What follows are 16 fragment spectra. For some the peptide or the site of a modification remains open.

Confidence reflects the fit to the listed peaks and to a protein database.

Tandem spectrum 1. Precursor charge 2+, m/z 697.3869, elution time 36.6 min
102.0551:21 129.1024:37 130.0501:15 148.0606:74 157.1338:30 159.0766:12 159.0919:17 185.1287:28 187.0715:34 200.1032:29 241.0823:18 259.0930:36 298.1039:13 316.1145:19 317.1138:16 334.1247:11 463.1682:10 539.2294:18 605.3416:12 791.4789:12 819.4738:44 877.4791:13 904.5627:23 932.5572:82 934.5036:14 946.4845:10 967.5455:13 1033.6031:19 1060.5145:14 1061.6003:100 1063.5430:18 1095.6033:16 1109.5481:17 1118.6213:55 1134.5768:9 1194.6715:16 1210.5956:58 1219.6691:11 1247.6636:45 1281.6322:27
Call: EYRLTITALGEK
Match probability: 0.25
Lower-ranked matches: AQVQASVVKVLTE plus a sodium ion in place of a proton (+21.982 Da), site not determined (confidence 0.25)
Another sequence also explains some of the peaks.
Precursor neutral mass: 1392.759 Da
Fragment ions (first sequence):
102.0551  a1
129.1024  y1-H2O
877.4791  b7
1033.6031  a9
1061.6003  b9
1118.6213  b10
1219.6691  a11
1247.6636  b11

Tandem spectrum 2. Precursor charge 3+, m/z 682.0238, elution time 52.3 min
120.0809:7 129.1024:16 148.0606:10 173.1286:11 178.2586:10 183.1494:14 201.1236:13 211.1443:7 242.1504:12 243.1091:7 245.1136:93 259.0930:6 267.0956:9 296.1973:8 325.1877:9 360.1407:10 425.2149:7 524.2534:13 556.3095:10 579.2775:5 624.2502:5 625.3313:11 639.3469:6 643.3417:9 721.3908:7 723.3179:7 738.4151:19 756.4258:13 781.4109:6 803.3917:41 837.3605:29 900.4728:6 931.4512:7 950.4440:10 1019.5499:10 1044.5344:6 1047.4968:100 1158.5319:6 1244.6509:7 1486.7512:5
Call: VTINQSLLQPLNVEIDPE, carrying a sodium ion in place of a proton (+21.982 Da) at an undetermined site
Match probability: 0.90
Precursor neutral mass: 2043.050 Da
Fragment ions:
148.0606  y1
173.1286  a2
183.1494  int. PL-CO
201.1236  b2
211.1443  int. PL
242.1504  int. LQ
243.1091  int. NQ
245.1136  y2
296.1973  b3-H2O
325.1877  int. PLN
360.1407  y3
556.3095  b5
624.2502  y5
625.3313  b6-H2O
643.3417  b6
723.3179  y6
738.4151  b7-H2O
756.4258  b7
837.3605  y7
950.4440  y8
1047.4968  y9
1158.5319  y10-NH3

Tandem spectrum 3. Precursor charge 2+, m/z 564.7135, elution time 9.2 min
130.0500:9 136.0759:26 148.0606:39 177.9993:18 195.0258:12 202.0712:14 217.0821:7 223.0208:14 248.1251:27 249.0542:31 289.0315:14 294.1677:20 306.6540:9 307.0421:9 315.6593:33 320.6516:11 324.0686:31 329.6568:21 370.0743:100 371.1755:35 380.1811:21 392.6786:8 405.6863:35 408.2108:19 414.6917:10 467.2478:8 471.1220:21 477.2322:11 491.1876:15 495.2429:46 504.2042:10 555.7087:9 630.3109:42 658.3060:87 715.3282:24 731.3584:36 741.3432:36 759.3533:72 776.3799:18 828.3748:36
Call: RHNSYTC(cys)E
Match probability: 0.90
Modifications: cysteinylation on C7; Precursor mass error: +0.0 ppm; Explained intensity: 71%; Precursor neutral mass: 1127.412 Da; Residues whose order the peaks leave open: R1-H2
Fragment ions:
130.0500  y1-H2O
136.0759  imm Y
148.0606  y1
248.1251  b4++
294.1677  b2
320.6516  b5-H2O++
324.0686  int. TC(cys)
329.6568  b5++
370.0743  y2
371.1755  b6-H2O++
380.1811  b6++
408.2108  b3
467.2478  a4
471.1220  y3
477.2322  b4-H2O
491.1876  b7++
495.2429  b4
555.7087  prec-H2O++
630.3109  a5
658.3060  b5
731.3584  a6
741.3432  b6-H2O
759.3533  b6

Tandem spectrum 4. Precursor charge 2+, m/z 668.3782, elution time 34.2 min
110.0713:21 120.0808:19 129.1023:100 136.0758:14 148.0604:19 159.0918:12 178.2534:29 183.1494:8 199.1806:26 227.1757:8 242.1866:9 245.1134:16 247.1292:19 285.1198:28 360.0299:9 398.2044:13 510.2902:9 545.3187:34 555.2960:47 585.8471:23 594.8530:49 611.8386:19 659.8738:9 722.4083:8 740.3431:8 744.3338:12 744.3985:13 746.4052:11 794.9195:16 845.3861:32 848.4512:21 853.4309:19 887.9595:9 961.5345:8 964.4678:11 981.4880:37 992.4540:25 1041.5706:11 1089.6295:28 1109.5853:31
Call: LLKQLDDLKVE with a sodium ion in place of a proton (+21.982 Da) (unlocalised)
Match probability: 0.90
Precursor neutral mass: 1334.742 Da
Fragment ions:
148.0604  y1
199.1806  a2
227.1757  b2
242.1866  int. LK
247.1292  y2
545.3187  b9++
555.2960  y9++
585.8471  b10-H2O++
594.8530  b10++
611.8386  y10++
740.3431  y6
848.4512  b7
853.4309  y7
961.5345  b8
964.4678  y8-NH3
981.4880  y8
1089.6295  b9
1109.5853  y9

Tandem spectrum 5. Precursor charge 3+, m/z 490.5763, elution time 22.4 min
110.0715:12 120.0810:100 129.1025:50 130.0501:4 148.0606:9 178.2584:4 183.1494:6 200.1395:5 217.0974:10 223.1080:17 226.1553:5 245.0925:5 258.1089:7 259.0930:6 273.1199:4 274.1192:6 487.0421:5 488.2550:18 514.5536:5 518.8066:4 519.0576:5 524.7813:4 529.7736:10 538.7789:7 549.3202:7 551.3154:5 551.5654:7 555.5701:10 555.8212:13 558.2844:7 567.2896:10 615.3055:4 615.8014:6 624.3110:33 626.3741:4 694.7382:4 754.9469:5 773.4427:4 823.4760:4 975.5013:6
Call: LRKNNFSDTGNFG
Match probability: 0.99
Modifications: none; Precursor mass error: +0.8 ppm; Explained intensity: 53%; Precursor neutral mass: 1468.707 Da; Residues whose order the peaks leave open: L1-N5, S7-D8, F12-G13
Fragment ions:
120.0810  imm F
223.1080  y2
273.1199  int. TGN
488.2550  b8++
529.7736  b9-H2O++
538.7789  b9++
558.2844  b10-H2O++
567.2896  b10++
615.3055  b11-H2O++
615.8014  b11-NH3++
624.3110  b11++
626.3741  b5
773.4427  b6
975.5013  b8

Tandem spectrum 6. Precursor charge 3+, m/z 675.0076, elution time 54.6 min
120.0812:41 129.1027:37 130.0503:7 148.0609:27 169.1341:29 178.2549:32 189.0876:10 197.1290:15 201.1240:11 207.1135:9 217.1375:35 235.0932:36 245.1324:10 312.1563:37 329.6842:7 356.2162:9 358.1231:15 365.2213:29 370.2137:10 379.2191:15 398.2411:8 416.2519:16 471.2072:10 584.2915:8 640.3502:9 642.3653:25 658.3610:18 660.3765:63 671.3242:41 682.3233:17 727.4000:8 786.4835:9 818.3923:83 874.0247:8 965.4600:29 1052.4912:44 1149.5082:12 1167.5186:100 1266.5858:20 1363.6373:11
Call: no reliable match
Precursor neutral mass: 2022.001 Da

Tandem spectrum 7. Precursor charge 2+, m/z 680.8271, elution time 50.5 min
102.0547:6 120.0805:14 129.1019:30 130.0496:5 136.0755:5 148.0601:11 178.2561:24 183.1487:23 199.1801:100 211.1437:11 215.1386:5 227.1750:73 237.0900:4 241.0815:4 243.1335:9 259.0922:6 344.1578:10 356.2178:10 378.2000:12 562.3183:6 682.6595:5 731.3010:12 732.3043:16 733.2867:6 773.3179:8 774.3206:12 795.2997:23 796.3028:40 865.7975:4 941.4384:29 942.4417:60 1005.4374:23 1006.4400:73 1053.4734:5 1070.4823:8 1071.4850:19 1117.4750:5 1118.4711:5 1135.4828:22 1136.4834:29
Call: LLEPIPYEFM(ox)A plus a sodium ion in place of a proton (+21.982 Da), site not determined
Match probability: 0.40
Precursor neutral mass: 1359.640 Da
Fragment ions:
102.0547  imm E
120.0805  imm F
136.0755  imm Y
199.1801  a2
227.1750  b2
237.0900  y2
356.2178  b3
731.3010  y6-CH4SO
795.2997  y6
941.4384  y8-CH4SO
1005.4374  y8
1070.4823  y9-CH4SO

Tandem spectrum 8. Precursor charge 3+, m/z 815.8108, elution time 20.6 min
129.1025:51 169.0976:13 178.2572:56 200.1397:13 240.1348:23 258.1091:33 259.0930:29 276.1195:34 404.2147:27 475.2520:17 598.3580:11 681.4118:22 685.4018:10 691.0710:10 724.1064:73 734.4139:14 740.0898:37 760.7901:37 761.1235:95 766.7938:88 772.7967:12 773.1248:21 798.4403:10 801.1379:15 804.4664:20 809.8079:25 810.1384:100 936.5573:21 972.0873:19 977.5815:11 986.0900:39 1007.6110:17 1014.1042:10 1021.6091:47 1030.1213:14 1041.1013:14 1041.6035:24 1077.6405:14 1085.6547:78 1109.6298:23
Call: KVHGSLARAGKVRGQTPKVAKQE
Match probability: 0.90
Modifications: none; Precursor mass error: +0.7 ppm; Explained intensity: 46%; Precursor neutral mass: 2444.411 Da; Residues whose order the peaks leave open: K1-V2, G4-K18, Q22-E23
Fragment ions:
200.1397  int. AK
258.1091  y2-H2O
259.0930  y2-NH3
276.1195  y2
404.2147  y3
475.2520  y4
740.0898  y21+++
809.8079  prec-H2O+++
810.1384  prec-NH3+++
936.5573  b18++
986.0900  b19++
1021.6091  b20++
1041.1013  y20++
1041.6035  y20++ iso1
1085.6547  b21++
1109.6298  y21++

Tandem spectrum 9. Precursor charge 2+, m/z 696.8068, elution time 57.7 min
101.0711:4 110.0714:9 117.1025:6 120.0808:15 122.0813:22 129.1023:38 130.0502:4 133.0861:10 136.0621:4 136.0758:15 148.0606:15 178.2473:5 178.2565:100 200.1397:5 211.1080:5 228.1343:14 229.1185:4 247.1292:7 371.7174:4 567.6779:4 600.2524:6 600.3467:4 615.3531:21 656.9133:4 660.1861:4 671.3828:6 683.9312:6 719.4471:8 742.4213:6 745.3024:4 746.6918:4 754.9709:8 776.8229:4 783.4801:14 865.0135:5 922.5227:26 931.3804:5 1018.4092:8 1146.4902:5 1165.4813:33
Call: VQFSWFVDDVE plus a sodium ion in place of a proton (+21.982 Da), site not determined
Match probability: 0.90
Precursor neutral mass: 1391.599 Da
Fragment ions:
101.0711  imm Q
120.0808  imm F
130.0502  y1-H2O
148.0606  y1
200.1397  a2
211.1080  b2-NH3
228.1343  b2
229.1185  y2-H2O
247.1292  y2
745.3024  y6
931.3804  y7
1018.4092  y8
1146.4902  b9
1165.4813  y9

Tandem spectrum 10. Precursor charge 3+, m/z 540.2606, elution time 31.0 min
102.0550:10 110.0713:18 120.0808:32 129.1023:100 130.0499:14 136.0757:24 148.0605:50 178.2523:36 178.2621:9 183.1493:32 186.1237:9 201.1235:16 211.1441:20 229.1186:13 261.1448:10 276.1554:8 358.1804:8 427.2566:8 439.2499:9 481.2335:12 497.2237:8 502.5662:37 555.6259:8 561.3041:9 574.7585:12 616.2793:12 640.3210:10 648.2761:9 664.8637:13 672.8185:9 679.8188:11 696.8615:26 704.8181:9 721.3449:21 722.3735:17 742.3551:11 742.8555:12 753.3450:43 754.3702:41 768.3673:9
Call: LPIM(ox)HQDWLNGKE + a sodium ion in place of a proton (+21.982 Da) (site open)
Match probability: 0.90
Precursor neutral mass: 1617.760 Da
Fragment ions:
102.0550  imm E
110.0713  imm H
130.0499  y1-H2O
148.0605  y1
183.1493  a2
211.1441  b2
276.1554  y2
358.1804  int. PIM(ox)
497.2237  y8-H2O++
502.5662  y12+++
574.7585  y9++
616.2793  y10-CH4SO++
648.2761  y10++
672.8185  y11-CH4SO++
704.8181  y11++
721.3449  y12-CH4SO++
753.3450  y12++

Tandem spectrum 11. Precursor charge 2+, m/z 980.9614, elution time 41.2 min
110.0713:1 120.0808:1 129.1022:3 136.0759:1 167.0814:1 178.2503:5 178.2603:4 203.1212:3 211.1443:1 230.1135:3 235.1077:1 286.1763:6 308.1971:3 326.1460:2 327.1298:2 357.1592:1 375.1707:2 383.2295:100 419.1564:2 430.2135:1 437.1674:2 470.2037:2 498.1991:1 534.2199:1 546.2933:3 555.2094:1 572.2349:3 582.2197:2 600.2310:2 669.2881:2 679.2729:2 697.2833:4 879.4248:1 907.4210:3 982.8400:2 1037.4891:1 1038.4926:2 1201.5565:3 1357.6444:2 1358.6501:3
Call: MVGSMVGVYN(deam)GKTFNQVE
Match probability: 0.40
Lower-ranked matches: MVGSMVGVYNGKTFN(deam)QVE (confidence 0.15)
The fragments leave the site open.
Precursor neutral mass: 1959.908 Da
Fragment ions (first sequence):
120.0808  imm F
136.0759  imm Y
203.1212  a2
357.1592  b4-H2O
375.1707  b4
907.4210  b17++
1037.4891  y9

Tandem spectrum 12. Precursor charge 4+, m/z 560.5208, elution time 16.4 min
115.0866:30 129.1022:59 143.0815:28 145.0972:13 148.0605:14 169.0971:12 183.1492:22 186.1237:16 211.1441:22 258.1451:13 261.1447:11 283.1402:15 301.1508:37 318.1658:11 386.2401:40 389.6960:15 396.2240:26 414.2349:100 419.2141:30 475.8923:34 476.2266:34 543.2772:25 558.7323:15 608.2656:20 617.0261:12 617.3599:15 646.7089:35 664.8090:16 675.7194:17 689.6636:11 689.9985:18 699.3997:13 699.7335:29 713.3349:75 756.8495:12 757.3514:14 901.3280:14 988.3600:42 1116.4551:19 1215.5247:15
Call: ATHKTSTSPIVKSFNRNEC(cys)
Match probability: 0.35
Precursor neutral mass: 2238.054 Da
Fragment ions:
145.0972  a2
261.1447  b5-H2O++
475.8923  y11+++
476.2266  y11+++ iso1
558.7323  y8++
608.2656  y9++
664.8090  y10++
689.6636  y17+++
689.9985  y17+++ iso1
713.3349  y11++
756.8495  y12++
757.3514  y12++ iso1
901.3280  y6
988.3600  y7
1116.4551  y8
1215.5247  y9

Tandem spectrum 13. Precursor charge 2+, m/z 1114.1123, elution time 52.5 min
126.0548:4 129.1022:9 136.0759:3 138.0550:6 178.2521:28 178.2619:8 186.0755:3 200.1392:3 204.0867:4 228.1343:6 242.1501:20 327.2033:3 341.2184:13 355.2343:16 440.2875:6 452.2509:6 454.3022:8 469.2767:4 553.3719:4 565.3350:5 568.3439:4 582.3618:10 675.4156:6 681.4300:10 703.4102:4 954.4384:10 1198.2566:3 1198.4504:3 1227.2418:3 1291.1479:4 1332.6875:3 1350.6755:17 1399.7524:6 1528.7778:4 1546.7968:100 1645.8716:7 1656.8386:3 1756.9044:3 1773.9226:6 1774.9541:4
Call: LQLVQVPVPVTVPVATTSVEE and a sodium ion in place of a proton (+21.982 Da), position not fixed by the fragments
Match probability: 0.40
Precursor neutral mass: 2226.210 Da
Fragment ions:
200.1392  int. VQ-CO
228.1343  int. VQ
242.1501  b2
327.2033  int. VQV
341.2184  int. QLV
355.2343  b3
440.2875  int. LVQV
454.3022  b4
469.2767  int. QLVQ
565.3350  b5-NH3
582.3618  b5
681.4300  b6
954.4384  y9
1350.6755  y13
1528.7778  y15-H2O
1546.7968  y15
1645.8716  y16
1756.9044  y17-NH3
1773.9226  y17

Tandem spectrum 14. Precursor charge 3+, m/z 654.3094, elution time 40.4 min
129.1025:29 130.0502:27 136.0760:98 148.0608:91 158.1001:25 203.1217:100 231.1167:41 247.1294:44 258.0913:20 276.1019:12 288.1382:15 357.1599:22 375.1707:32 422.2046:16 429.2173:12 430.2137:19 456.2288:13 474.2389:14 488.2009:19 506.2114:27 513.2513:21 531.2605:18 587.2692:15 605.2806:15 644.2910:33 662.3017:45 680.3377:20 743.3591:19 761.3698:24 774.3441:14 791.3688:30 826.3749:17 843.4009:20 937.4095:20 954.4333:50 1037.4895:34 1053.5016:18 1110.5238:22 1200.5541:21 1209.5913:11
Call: MVGSMVGVYN(deam)GKTFNQVE
Match probability: 0.75
Lower-ranked matches: MVGSMVGVYNGKTFN(deam)QVE (confidence 0.15)
The fragments leave the site open.
Precursor neutral mass: 1959.906 Da
Fragment ions (first sequence):
130.0502  y1-H2O
136.0760  imm Y
148.0608  y1
203.1217  a2
231.1167  b2
247.1294  y2
258.0913  int. GSM-H2O
276.1019  int. GSM
288.1382  b3
357.1599  b4-H2O
375.1707  b4
488.2009  b5-H2O
506.2114  b5
587.2692  b6-H2O
605.2806  b6
644.2910  b7-H2O
662.3017  b7
743.3591  b8-H2O
761.3698  b8
1037.4895  y9
1200.5541  y10

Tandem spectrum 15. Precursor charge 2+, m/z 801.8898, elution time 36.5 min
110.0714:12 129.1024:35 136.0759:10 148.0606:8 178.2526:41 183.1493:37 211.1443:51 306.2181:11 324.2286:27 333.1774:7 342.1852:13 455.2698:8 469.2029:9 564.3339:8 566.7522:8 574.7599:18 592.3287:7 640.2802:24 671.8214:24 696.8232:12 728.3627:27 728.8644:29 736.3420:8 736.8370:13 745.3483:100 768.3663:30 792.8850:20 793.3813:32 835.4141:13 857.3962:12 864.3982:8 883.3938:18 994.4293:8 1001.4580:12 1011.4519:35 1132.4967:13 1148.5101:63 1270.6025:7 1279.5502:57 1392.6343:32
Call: no confident match
Precursor neutral mass: 1601.765 Da

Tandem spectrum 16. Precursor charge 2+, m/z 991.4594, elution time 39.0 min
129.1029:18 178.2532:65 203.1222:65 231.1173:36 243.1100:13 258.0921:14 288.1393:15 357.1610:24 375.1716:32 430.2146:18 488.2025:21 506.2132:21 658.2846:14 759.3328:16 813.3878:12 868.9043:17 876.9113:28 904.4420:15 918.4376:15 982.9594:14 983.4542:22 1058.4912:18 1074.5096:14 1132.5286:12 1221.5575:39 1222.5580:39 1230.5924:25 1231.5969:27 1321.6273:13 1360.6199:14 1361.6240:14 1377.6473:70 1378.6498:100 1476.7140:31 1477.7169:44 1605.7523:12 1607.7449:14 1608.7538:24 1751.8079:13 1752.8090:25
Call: MVGSMVGVYNGKTFNQVE, carrying a sodium ion in place of a proton (+21.982 Da) at an undetermined site
Match probability: 0.90
Precursor neutral mass: 1980.904 Da
Fragment ions:
203.1222  a2
231.1173  b2
243.1100  int. NQ
288.1393  b3
357.1610  b4-H2O
375.1716  b4
488.2025  b5-H2O
506.2132  b5
658.2846  y5
759.3328  y6
982.9594  prec-NH3++
983.4542  prec-NH3++ iso1
1058.4912  y9
1221.5575  y10
1222.5580  y10 iso1
1360.6199  y12-NH3
1361.6240  y12-NH3 iso1
1377.6473  y12
1378.6498  y12 iso1
1476.7140  y13
1477.7169  y13 iso1
1607.7449  y14
1608.7538  y14 iso1
1751.8079  y16
1752.8090  y16 iso1

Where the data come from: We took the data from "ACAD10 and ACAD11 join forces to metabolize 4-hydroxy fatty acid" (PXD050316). The sample originates from Homo sapiens. Recorded for this sample: material: cell lysate affinity pull-down; extract: anti-HA pull-down. Digestion of the proteins employed Glu-C. Instrument = Orbitrap Fusion Lumos; fragmentation = HCD.